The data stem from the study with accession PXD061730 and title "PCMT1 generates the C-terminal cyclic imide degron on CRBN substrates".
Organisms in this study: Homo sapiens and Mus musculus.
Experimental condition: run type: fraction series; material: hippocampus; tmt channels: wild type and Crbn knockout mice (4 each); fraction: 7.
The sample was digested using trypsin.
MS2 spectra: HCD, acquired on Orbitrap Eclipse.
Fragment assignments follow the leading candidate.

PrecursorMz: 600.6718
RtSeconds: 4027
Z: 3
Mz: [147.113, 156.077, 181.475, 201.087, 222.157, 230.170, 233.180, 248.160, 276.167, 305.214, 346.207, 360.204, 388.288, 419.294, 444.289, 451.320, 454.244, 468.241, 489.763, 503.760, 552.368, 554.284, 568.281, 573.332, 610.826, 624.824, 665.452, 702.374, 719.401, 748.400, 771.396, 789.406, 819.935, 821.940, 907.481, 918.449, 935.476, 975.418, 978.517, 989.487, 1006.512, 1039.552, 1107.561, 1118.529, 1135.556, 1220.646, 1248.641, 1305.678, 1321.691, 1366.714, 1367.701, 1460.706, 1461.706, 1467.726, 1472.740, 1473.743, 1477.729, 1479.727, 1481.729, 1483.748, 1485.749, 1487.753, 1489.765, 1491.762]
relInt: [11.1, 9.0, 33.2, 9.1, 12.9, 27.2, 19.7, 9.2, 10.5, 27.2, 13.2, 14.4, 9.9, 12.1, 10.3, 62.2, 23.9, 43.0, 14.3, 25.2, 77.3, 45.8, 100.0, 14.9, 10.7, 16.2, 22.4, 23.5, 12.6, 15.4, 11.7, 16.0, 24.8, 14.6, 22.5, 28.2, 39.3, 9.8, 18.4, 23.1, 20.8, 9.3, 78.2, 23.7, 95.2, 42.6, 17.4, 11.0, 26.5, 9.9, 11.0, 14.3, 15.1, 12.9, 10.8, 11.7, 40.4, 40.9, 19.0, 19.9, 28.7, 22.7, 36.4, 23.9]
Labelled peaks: b7++ at 568.281, b7 at 1135.556, a7 at 1107.561, y2 at 552.368, y1 at 451.320, b5++ at 468.241, a8 at 1220.646, b5 at 935.476, b5-NH3 at 918.449, intact tag at 305.214, y9-H2O at 1321.691, b6++ at 503.760, b7-NH3 at 1118.529, b3-NH3 at 702.374, b6-NH3 at 989.487, a5 at 907.481, y3 at 665.452, b6 at 1006.512, a6 at 978.517, b8 at 1248.641, b8++ at 624.824, b4-NH3 at 789.406, b2-NH3 at 573.332, b3++ at 360.204, b3 at 719.401, internal-EA at 201.087
Best hit: (tmtpro)-REESEAELTK(tmtpro)
Match probability: 99%
PTMs: a TMTpro tag on the N-terminus and a TMTpro tag on K10 | Elemental formula: C64[13C]14H132N16[15N]4O27 | Precursor error: +0.8 ppm | Share of listed intensity explained: 57% | Protein: Protein piccolo (Pclo, Q9QYX7) | Location: 2257-2266 | Species: Mus musculus | Order taken from the database: R1-E3, S4-E5